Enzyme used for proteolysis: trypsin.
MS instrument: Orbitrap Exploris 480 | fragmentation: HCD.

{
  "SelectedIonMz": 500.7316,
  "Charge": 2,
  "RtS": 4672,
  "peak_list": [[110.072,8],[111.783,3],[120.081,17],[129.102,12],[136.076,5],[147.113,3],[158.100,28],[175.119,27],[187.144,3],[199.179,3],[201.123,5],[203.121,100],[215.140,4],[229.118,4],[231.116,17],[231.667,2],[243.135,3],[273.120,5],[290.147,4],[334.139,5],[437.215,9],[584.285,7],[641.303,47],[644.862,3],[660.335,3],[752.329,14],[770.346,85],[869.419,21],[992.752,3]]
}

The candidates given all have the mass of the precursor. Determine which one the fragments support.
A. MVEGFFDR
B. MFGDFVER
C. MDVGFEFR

A, i.e. MVEGFFDR. b and y ions that find a matching peak: 8 for A, 2 for B and 2 for C.

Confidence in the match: confident
Peak labels: 175.119 is y1; 290.147 is y2; 437.215 is y3; 584.285 is y4; 641.303 is y5; 770.346 is y6; 869.419 is y7; 231.116 is b2; 273.120 is y2-NH3; 752.329 is y6-H2O; 203.121 is a2; 201.123 is internal VE-CO; 229.118 is internal VE; 334.139 is internal EGF; 120.081 is immonium F